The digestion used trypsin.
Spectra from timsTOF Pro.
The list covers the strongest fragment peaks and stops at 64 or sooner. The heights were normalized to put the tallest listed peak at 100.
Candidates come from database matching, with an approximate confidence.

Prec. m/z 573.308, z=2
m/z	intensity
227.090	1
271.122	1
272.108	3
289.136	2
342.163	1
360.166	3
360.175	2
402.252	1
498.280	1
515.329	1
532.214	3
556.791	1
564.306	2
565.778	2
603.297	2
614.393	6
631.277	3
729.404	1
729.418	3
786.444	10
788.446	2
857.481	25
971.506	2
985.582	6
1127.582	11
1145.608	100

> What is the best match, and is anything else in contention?
C(cam)KAGDVIQVR - 0.99

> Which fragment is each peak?
402.25 is y3, 515.33 is y4, 614.39 is y5, 729.42 is y6, 786.44 is y7, 857.48 is y8, 985.58 is y9, 289.14 is b2, 360.17 is b3, 532.21 is b5, 631.28 is b6, 971.51 is b9, 271.12 is b2-18, 272.11 is b2-17, 342.16 is b3-18, 564.31 is prec-18^2+, 1145.61 is prec

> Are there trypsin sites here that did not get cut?
The sequence shows 1: after K2.